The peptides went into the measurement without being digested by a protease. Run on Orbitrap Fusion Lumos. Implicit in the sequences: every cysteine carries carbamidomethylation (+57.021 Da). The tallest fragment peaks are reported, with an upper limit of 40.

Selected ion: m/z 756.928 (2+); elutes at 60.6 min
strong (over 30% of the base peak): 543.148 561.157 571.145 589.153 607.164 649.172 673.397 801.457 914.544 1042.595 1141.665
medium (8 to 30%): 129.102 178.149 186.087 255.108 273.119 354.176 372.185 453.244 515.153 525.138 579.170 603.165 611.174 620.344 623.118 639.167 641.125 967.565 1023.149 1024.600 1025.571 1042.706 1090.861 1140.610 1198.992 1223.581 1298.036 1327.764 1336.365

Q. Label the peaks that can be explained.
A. 186.087 (b2), 255.108 (b3-H2O), 273.119 (b3), 354.176 (b4-H2O), 372.185 (b4), 453.244 (b5-H2O), 620.344 (b12^2+), 673.397 (y7), 801.457 (y8), 914.544 (y9), 1025.571 (y10-NH3), 1042.595 (y10), 1140.610 (b11), 1141.665 (y11), 1327.764 (y13)

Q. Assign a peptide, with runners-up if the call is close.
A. GQSVVQLQGSRVVVG (prob. 0.99)

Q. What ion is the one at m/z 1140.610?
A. mz=1140.610; ion=b11; description=the first 11 residues (GQSVVQLQGSR), charge 1+

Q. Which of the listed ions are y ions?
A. y7, y8, y9, y10, y11 and y13.

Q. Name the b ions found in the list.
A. b2, b3, b4, b11 and b12.